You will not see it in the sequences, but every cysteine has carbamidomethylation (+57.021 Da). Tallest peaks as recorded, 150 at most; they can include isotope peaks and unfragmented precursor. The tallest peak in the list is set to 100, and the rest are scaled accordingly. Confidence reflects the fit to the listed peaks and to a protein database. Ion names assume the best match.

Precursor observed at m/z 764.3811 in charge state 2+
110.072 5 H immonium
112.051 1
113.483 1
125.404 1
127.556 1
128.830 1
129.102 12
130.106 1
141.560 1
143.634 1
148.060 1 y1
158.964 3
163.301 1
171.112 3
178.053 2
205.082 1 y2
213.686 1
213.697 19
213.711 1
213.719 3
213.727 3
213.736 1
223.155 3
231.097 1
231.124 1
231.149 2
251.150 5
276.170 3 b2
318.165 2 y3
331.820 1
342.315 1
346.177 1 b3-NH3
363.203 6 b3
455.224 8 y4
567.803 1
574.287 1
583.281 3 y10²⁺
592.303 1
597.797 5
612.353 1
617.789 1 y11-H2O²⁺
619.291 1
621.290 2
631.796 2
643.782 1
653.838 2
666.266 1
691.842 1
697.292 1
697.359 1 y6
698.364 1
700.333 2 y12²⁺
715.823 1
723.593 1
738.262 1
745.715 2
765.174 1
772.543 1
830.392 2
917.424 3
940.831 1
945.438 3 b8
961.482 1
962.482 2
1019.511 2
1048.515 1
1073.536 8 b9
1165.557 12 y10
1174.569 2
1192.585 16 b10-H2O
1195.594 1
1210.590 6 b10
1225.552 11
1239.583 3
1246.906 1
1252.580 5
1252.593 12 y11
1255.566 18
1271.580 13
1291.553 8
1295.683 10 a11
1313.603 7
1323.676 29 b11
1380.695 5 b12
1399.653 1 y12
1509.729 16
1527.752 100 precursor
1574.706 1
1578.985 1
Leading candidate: KFSPNEQNKHIGE
Est. probability: 99%
Mods: none
Molecular formula: C66H102N20O22
Precursor mass error: -0.1 ppm
Explained intensity: 55%
Cleavages seen: 9 of 12
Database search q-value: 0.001
Taxon: Staphylococcus aureus
Observed mass: 1526.748 Da
Peptide ends: one end was not made by the enzyme
Residues whose order the peaks leave open: P4-Q7

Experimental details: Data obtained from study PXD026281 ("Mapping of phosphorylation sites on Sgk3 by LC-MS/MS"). Organism: Homo sapiens. Affinity- and ion-exchange-purified Sgk3 was reduced, alkylated with iodoacetamide, digested with GluC in urea/ammonium bicarbonate, and desalted on C18 stagetips. Nano-LC on a C18 column with a 60 min gradient, then data-dependent HCD on a Q Exactive HF or HF-X. Conditions of this sample: strain: Sf9 insect cells (expression host); material: purified recombinant Sgk3 protein; extract: GluC digest. Digestion: Glu-C. Fragment peaks have been charge-reduced to 1+ wherever their charge could be determined.